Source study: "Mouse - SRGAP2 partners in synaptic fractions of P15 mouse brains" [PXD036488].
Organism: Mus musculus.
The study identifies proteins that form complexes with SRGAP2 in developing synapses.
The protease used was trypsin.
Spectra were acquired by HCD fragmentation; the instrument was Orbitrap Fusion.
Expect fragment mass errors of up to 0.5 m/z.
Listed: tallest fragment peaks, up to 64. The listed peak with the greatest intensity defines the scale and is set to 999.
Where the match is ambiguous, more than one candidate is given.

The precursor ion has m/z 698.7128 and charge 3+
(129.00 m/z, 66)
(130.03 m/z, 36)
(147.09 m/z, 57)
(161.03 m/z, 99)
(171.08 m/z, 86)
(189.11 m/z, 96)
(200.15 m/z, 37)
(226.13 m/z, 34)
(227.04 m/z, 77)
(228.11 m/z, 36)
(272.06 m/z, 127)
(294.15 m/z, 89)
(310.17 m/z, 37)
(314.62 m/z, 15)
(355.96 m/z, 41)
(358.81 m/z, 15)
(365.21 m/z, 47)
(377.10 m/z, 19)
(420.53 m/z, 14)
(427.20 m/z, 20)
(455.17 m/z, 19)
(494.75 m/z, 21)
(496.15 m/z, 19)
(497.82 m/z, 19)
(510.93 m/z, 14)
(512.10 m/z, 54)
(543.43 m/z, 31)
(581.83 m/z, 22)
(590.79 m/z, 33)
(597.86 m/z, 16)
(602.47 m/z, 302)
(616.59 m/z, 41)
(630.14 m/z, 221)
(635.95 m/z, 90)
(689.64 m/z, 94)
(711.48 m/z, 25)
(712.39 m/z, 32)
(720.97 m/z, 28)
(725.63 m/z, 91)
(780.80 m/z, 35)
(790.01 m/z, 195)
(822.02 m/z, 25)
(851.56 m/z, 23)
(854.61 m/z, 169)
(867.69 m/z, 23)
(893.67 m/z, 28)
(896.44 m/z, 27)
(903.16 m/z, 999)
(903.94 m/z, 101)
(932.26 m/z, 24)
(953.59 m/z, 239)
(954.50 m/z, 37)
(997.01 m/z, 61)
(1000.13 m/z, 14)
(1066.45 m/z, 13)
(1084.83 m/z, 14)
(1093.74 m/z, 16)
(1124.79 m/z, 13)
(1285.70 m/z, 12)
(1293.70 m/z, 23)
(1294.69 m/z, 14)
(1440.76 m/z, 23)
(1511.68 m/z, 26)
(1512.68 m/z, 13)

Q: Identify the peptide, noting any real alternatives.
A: TSTPEEAGVRGLLASLFAFK
Confidence: 99%

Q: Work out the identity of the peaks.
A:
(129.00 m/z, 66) y1-H2O+
(130.03 m/z, 36) ?
(147.09 m/z, 57) y1+
(161.03 m/z, 99) a2+
(171.08 m/z, 86) b2-H2O+
(189.11 m/z, 96) b2+
(200.15 m/z, 37) ?
(226.13 m/z, 34) ?
(227.04 m/z, 77) ?
(228.11 m/z, 36) ?
(272.06 m/z, 127) b3-H2O+
(294.15 m/z, 89) y2+
(310.17 m/z, 37) ?
(314.62 m/z, 15) ?
(355.96 m/z, 41) ?
(358.81 m/z, 15) ?
(365.21 m/z, 47) y3+
(377.10 m/z, 19) ?
(420.53 m/z, 14) ?
(427.20 m/z, 20) ?
(455.17 m/z, 19) ?
(494.75 m/z, 21) ?
(496.15 m/z, 19) ?
(497.82 m/z, 19) ?
(510.93 m/z, 14) ?
(512.10 m/z, 54) ?
(543.43 m/z, 31) b11++
(581.83 m/z, 22) ?
(590.79 m/z, 33) b12-H2O++
(597.86 m/z, 16) ?
(602.47 m/z, 302) y17+++
(616.59 m/z, 41) ?
(630.14 m/z, 221) y18-H2O+++
(635.95 m/z, 90) y18+++
(689.64 m/z, 94) y13++
(711.48 m/z, 25) ?
(712.39 m/z, 32) y6+
(720.97 m/z, 28) ?
(725.63 m/z, 91) y14++
(780.80 m/z, 35) ?
(790.01 m/z, 195) y15++
(822.02 m/z, 25) ?
(851.56 m/z, 23) ?
(854.61 m/z, 169) y16++
(867.69 m/z, 23) ?
(893.67 m/z, 28) ?
(896.44 m/z, 27) y8+
(903.16 m/z, 999) y17++
(903.94 m/z, 101) ?
(932.26 m/z, 24) ?
(953.59 m/z, 239) y18++
(954.50 m/z, 37) ?
(997.01 m/z, 61) y19++
(1000.13 m/z, 14) ?
(1066.45 m/z, 13) ?
(1084.83 m/z, 14) ?
(1093.74 m/z, 16) ?
(1124.79 m/z, 13) ?
(1285.70 m/z, 12) ?
(1293.70 m/z, 23) b13-H2O+
(1294.69 m/z, 14) ?
(1440.76 m/z, 23) ?
(1511.68 m/z, 26) ?
(1512.68 m/z, 13) ?

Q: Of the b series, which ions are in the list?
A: b2 and b11.

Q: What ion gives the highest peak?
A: What appears at m/z 903.16 is y17++, namely the last 17 residues (PEEAGVRGLLASLFAFK), charge 2+.